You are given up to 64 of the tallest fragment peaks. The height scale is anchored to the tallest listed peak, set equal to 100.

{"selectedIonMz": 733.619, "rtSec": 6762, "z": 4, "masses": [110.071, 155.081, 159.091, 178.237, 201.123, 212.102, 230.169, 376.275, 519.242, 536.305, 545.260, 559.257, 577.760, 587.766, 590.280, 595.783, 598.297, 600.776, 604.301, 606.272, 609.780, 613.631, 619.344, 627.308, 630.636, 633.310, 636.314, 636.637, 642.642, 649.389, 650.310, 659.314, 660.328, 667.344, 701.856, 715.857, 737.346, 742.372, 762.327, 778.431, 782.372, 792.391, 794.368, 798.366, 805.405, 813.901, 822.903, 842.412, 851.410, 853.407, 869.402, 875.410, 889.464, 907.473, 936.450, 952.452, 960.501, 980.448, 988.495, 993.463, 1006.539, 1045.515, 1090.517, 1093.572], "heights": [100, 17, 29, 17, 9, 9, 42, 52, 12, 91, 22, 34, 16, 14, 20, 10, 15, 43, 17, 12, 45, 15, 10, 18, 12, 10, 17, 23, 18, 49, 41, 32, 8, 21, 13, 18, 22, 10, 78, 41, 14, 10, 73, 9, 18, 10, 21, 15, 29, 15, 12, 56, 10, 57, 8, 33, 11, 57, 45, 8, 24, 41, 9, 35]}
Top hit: (+229.16)-C(+57.02)EAFGWHTVIVDGHSVEELC(+57.02)K(+229.16), high
Modified residues: a TMT 6/10/11-plex tag on the N-terminus, carbamidomethylation on C1, carbamidomethylation on C20 and a TMT 6/10/11-plex tag on K21
Calculated monoisotopic mass: 2930.4461 Da
Explained intensity: 65%
Bond coverage: 19 of 20
Order not shown by the fragments: V11-D12
Ions assigned: 110.07: Imm-H, 159.09: Imm-W, 201.12: internal TV, 230.17: tag ion, 376.28: y1, 519.24: b2, 536.31: y2, 559.26: b7²⁺, 590.28: b3, 600.78: b8-H2O²⁺, 609.78: b8²⁺, 613.63: b14³⁺, 636.31: y20⁴⁺, 642.64: b15³⁺, 649.39: y3, 650.31: b9-H2O²⁺, 659.31: b9²⁺, 715.86: b10²⁺, 737.35: b4, 742.37: y11-H2O²⁺, 778.43: y4, 794.37: b5, 813.90: b12-H2O²⁺, 822.90: b12²⁺, 842.41: b13-H2O²⁺, 851.41: b13²⁺, 889.46: y5-H2O, 907.47: y5, 952.45: a6, 980.45: b6, 1006.54: y6, 1093.57: y7
Likely co-fragmented peptide: (+229.16)-EQC(+57.02)DLLGPGM(+15.99)ADMC(+57.02)K(+229.16), 3+, precursor 733.68. Ions: 667.34: y3, 762.33: b4, 782.37: y4, 853.41: y5, 875.41: b5, 988.50: b6, 1045.52: b7

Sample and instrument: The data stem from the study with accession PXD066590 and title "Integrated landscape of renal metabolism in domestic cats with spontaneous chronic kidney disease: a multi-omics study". The origin of the sample is Felis catus. The sample: material: kidney cortex. Digested with trypsin. The mass spectrometer was Orbitrap Fusion Lumos.